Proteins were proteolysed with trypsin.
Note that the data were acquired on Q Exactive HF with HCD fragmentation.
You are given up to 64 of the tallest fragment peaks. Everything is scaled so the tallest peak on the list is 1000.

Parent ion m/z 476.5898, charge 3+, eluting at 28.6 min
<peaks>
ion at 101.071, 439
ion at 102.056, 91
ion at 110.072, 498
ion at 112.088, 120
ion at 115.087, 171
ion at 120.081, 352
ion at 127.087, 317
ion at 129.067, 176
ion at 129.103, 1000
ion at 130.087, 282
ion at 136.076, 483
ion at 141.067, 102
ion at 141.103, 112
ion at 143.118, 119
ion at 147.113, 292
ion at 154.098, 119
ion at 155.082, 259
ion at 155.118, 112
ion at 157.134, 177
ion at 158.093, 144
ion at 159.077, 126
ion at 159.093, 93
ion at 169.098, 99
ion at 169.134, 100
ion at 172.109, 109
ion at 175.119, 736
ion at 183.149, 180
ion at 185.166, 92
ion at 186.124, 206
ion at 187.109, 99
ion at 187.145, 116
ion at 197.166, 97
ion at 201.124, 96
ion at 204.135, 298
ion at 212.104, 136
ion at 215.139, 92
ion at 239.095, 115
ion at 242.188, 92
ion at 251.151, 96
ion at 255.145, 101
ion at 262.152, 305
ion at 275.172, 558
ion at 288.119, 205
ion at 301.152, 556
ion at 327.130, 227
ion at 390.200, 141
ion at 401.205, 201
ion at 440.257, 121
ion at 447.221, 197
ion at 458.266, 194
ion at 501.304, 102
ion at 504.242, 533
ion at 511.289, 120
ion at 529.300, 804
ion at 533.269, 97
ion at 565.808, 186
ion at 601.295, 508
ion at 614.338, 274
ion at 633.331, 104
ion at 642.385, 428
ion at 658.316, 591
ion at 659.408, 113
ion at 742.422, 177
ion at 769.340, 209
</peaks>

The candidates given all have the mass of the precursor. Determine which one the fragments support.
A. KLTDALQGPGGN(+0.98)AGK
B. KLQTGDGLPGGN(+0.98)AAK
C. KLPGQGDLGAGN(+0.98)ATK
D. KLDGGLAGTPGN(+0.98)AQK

Answer: A

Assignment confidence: firm, 99%
Explained peaks:
- y1-18, 129.10
- b5, 529.30
- y8, 658.32
- y3, 275.17
- y7^2, 301.15
- y6, 504.24
- y7, 601.30
- Imm-Q, 101.07
- b6, 642.39
- y2, 204.14
- y1, 147.11
- y1-17, 130.09
- internal PGGN(+0.98), 327.13
- y2-18, 186.12
- internal TDA, 288.12
- internal LTDA, 401.21
- y5, 447.22
- b4, 458.27
- y4, 390.20
- internal GPG, 212.10
- b5-18, 511.29
- a5, 501.30
- y2-17, 187.11
- b2, 242.19